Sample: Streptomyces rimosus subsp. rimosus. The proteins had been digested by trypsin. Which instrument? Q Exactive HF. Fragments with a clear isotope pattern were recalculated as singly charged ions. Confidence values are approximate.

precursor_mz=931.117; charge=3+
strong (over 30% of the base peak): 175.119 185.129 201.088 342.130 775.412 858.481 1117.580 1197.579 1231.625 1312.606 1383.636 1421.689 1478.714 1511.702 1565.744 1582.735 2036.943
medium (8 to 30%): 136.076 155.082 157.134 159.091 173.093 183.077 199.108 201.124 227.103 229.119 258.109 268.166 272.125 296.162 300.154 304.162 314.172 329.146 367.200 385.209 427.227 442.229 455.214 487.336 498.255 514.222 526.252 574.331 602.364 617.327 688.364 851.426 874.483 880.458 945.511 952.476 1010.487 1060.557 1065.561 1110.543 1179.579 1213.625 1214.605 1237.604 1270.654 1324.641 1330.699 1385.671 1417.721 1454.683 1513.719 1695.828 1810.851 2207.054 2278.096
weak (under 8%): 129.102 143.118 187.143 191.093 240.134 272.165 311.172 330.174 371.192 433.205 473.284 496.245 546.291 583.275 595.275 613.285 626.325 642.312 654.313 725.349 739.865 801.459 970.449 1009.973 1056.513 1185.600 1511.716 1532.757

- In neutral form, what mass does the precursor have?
  It comes to 2790.329 Da, via (m/z − 1.00728) × 3.

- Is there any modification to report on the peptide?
  Modifications to report: none.

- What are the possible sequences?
    EALAEAGLPEDLAGAADSTEYDDALRK (very high, 99%)

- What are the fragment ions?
  y1-H2O (129.10), imm. Y (136.08), a2 (173.09), b2-H2O (183.08), b2 (201.09), internal-EAG (258.11), internal-GLP (268.17), internal-AEA (272.13), b3-H2O (296.16), internal-DLA (300.15), b3 (314.17), internal-AEAG (329.15), internal-PED (342.13), b4-H2O (367.20), internal-EAGL (371.19), b4 (385.21), internal-LPED (455.21), y4 (487.34), b5-H2O (496.25), internal-PEDLA (526.25), internal-PEDLAG (583.28), y5 (602.36), b7 (642.31), y7 (880.46), y18++ (970.45), y19-H2O++ (1009.97), y9 (1110.54), y10 (1197.58), y11 (1312.61), y12 (1383.64), y13 (1454.68), y14 (1511.70), y15 (1582.74), y16 (1695.83), y17 (1810.85), y19 (2036.94), y21 (2207.05), y22 (2278.10)

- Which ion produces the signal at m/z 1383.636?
  The signal at m/z 1383.636 is annotated y12: the last 12 residues (ADSTEYDDALRK), charge 1+.

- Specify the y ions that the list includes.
  y4, y5, y7, y9, y10, y11, y12, y13, y14, y15, y16, y17, y18, y19, y21 and y22.

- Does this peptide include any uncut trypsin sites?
  The sequence shows 1: after R26.